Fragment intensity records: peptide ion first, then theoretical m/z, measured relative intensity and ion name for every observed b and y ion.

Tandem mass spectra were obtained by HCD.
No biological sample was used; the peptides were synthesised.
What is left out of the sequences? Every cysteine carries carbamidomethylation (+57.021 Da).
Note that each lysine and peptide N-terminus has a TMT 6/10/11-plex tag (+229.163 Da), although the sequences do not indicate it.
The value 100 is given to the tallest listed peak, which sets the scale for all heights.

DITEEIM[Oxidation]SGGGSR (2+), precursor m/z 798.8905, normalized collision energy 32
```text
175.1190 [29] "y1",
345.1971 [100] "b1",
433.2154 [21] "y5",
458.2812 [50] "b2",
520.2474 [21] "y6",
559.3289 [21] "b3",
688.3715 [43] "b4",
780.3669 [14] "y8",
817.4141 [79] "b5",
909.4095 [14] "y9",
930.4982 [43] "b6",
1077.5336 [7] "b7",
1139.4998 [14] "y11",
1252.5837 [14] "y12"
```

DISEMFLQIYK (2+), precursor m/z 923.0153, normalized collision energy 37
```text
345.1971 [100] "b1",
376.2757 [76] "y1",
458.2812 [37] "b2",
539.3391 [90] "y2",
545.3132 [30] "b3",
652.4232 [47] "y3",
674.3558 [85] "b4",
780.4817 [38] "y4",
805.3963 [83] "b5",
893.5658 [29] "y5",
952.4647 [81] "b6",
1040.6342 [22] "y6",
1065.5488 [48] "b7",
1171.6747 [14] "y7",
1193.6074 [51] "b8",
1300.7173 [6] "y8",
1306.6914 [17] "b9",
1387.7493 [14] "y9",
1469.7548 [5] "b10",
1500.8334 [6] "y10"
```

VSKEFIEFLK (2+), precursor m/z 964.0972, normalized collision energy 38
```text
329.2386 [40] "b1",
376.2757 [100] "y1",
416.2707 [12] "b2",
489.3598 [36] "y2",
525.3234 [11] "b5^2",
581.8654 [10] "b6^2",
636.4282 [43] "y3",
646.3867 [33] "b7^2",
719.9210 [14] "b8^2",
756.4655 [5] "y8^2",
765.4708 [29] "y4",
773.5286 [19] "b3",
776.4630 [6] "b9^2",
799.9816 [27] "y9^2",
878.5549 [16] "y5",
902.5712 [38] "b4",
1025.6233 [17] "y6",
1049.6395 [32] "b5",
1154.6659 [9] "y7",
1162.7236 [24] "b6",
1291.7662 [33] "b7",
1438.8346 [17] "b8",
1511.9238 [2] "y8",
1551.9187 [9] "b9",
1598.9558 [7] "y9"
```